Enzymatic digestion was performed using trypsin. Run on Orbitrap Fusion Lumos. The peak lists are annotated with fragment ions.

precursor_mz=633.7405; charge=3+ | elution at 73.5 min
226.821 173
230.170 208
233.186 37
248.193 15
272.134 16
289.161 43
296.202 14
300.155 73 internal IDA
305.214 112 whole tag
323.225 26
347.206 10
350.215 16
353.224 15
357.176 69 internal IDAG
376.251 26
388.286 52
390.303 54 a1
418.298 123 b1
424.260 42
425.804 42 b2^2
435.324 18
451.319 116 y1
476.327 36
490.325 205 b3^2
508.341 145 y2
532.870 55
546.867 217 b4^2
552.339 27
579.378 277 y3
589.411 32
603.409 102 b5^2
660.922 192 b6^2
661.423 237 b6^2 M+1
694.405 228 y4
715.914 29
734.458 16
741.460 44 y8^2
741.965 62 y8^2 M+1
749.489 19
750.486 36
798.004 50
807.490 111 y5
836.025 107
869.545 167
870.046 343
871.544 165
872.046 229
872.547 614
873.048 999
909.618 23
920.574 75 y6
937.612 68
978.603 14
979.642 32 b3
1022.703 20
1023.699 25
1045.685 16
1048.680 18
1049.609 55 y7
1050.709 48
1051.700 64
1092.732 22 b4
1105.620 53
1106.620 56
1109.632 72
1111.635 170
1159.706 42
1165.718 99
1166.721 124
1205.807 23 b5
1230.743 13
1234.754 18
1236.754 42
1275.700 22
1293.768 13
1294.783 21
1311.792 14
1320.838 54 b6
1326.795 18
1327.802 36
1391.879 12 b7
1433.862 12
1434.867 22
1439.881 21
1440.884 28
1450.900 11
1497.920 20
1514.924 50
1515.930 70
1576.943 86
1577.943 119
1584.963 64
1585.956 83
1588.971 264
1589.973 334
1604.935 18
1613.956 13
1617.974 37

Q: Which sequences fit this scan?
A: [TMTpro]-LK[TMTpro]ELIDAGK[TMTpro], probability 0.99